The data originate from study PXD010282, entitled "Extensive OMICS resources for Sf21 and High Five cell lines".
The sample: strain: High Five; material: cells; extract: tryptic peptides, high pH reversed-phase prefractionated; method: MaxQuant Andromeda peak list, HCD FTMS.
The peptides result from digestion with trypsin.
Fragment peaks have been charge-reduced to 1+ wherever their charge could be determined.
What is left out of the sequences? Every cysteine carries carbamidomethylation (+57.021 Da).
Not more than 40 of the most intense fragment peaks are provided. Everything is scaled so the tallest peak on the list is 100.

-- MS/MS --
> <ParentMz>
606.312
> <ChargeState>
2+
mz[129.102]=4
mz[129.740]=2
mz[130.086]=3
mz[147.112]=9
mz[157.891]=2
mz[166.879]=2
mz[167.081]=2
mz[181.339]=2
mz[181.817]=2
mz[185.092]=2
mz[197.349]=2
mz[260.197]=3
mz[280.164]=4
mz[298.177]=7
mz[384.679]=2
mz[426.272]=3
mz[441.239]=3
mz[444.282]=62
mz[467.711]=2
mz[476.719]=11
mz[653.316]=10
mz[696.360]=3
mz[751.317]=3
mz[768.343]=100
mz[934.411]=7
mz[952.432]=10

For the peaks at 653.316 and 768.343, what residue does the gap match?
The spacing of 115.027 matches aspartate (D), whose residue mass is 115.027.

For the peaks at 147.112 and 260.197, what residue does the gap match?
Taking the difference yields 113.085, in agreement with leucine or isoleucine (L/I), residue mass 113.084.

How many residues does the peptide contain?
It contains 10 residues.

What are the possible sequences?
HFRPDDPSIK
Conf.: very high

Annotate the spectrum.
129.10 → y1-H2O+
130.09 → y1-NH3+
147.11 → y1+
167.08 → int. PS-H2O
185.09 → int. PS
260.20 → y2+
280.16 → int. PSI-H2O
298.18 → int. PSI
384.68 → b6++
426.27 → y4-H2O+
441.24 → b3+
444.28 → y4+
467.71 → b8-H2O++
476.72 → b8++
653.32 → b5+
751.32 → b6-NH3+
768.34 → b6+
934.41 → b8-H2O+
952.43 → b8+

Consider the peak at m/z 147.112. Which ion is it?
The identity of the m/z 147.112 peak is y1+: the last residue (K), charge 1+.

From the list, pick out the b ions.
b3, b5, b6 and b8.

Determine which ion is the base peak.
mz=768.343; ion=b6+; description=the first 6 residues (HFRPDD), charge 1+

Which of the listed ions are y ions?
y1, y2 and y4.